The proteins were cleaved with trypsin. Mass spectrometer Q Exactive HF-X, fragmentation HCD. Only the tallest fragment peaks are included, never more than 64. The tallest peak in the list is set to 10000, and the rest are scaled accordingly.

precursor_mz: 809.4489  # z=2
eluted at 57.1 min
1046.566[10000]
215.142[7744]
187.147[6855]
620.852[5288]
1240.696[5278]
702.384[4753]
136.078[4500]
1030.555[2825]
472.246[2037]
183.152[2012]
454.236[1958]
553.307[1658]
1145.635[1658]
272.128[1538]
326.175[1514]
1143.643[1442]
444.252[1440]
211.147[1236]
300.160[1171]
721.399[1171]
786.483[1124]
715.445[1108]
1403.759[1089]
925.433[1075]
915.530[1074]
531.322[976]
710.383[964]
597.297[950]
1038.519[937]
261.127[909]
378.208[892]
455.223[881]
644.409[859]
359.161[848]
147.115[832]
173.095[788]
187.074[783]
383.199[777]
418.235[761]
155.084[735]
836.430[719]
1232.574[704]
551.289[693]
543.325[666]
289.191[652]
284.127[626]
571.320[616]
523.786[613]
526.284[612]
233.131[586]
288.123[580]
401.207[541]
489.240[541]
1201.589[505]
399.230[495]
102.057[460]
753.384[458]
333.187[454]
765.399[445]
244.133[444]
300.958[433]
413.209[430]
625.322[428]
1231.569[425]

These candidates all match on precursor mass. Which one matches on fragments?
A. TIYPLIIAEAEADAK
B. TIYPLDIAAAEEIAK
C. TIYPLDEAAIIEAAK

Answer: C, TIYPLDEAAIIEAAK.

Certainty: firm
Fragment matches:
- y1, 147.115
- y3, 289.191
- y4, 418.235
- y5, 531.322
- y6, 644.409
- y7, 715.445
- y8, 786.483
- y9, 915.530
- y10, 1030.555
- y11, 1143.643
- y12, 1240.696
- y12²⁺, 620.852
- y13, 1403.759
- y13²⁺, 702.384
- b2, 215.142
- b3, 378.208
- y4-NH3, 401.207
- a2, 187.147
- int(PL-CO), 183.152
- int(PL), 211.147
- int(YP-CO), 233.131
- int(YP), 261.127
- int(EAA), 272.128
- int(PLD), 326.175
- int(PLDE), 455.223
- int(YPLD), 489.240
- int(PLDEAA), 597.297
- immonium E, 102.057
- immonium Y, 136.078
Another precursor seems to contribute: ATEGLVPIDGLEQFK (2+), giving b2 173.095, b4 359.161, b5 472.246, y4 551.289, b6 571.320, y6 721.399, y7 836.430, y9 1046.566, y10 1145.635